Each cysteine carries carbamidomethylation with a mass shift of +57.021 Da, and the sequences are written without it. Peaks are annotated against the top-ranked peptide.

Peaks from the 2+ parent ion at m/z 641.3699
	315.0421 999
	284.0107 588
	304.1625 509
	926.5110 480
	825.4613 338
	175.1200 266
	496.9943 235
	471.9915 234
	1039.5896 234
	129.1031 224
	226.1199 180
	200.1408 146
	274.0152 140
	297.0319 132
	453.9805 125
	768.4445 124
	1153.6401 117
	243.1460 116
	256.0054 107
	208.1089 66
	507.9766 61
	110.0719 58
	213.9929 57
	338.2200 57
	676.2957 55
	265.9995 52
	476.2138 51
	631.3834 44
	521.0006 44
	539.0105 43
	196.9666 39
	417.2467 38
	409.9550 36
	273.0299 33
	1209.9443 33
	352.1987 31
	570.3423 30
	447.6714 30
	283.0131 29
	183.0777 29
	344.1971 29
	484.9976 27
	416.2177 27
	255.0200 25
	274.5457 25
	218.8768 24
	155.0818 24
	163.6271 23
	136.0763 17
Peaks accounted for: 304.1625 y(2) | 926.5110 y(8) | 825.4613 y(7) | 175.1200 y(1) | 1039.5896 y(9) | 226.1199 b(2)-NH3 | 768.4445 y(6) | 1153.6401 y(10) | 243.1460 b(2) | 110.0719 immonium H | 338.2200 b(3)-H2O | 631.3834 y(5) | 417.2467 y(3) | 352.1987 int HTL
Proposed sequence: KNITGHTLLER
How sure: 99%
Modifications: none
Calculated monoisotopic mass: 1280.7201 Da
Precursor mass error: +4.0 ppm
Source protein: Malonate--CoA ligase ACSF3, mitochondrial (ACSF3, Q4G176)
Location: 344-354
Taxon: Homo sapiens
Residues the ladder does not order: T7-L8

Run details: The sample was obtained from Homo sapiens. Fragmentation | HCD.